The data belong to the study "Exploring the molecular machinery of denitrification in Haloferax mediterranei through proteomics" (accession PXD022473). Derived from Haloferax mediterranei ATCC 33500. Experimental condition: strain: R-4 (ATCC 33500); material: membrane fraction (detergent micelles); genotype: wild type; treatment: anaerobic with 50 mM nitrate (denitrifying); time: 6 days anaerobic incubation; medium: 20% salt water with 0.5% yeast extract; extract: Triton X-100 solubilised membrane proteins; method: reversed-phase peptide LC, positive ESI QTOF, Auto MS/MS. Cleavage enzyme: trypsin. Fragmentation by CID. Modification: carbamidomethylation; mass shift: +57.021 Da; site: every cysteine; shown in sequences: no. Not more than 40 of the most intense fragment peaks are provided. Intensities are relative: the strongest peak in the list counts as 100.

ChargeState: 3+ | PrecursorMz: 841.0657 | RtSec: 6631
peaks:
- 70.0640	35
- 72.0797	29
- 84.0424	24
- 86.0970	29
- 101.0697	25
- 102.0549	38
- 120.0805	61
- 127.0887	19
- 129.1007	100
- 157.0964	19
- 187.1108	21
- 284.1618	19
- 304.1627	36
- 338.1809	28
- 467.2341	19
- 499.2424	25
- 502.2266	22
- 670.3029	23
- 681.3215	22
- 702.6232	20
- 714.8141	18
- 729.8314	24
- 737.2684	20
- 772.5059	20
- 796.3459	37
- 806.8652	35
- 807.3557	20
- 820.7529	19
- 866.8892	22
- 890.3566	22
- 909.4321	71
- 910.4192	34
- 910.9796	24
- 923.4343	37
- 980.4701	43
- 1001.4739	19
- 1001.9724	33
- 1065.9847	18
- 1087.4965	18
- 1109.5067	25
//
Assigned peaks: a2+ = 129.1007 | y7+ = 909.4321 | imm F = 120.0805 | y8+ = 980.4701 | imm E = 102.0549 | y6+ = 796.3459 | y15++ = 923.4343 | b3+ = 304.1627 | imm P = 70.0640 | y17++ 13C = 1001.9724 | imm L/I = 86.0970 | imm V = 72.0797 | y2+ = 338.1809 | y19++ = 1109.5067 | y5+ = 681.3215 | b5-H2O+ = 502.2266 | y14++ = 866.8892 | y3+ = 467.2341 | b2+ = 157.0964 | y17++ = 1001.4739 | y18++ = 1065.9847 | b10+ = 1087.4965
Proposed sequence: GVFSEGVLFEPDELAIDVDEYR plus a sodium ion in place of a proton (+21.982 Da), site not determined
Estimated confidence: 90%
Neutral mass: 2520.175 Da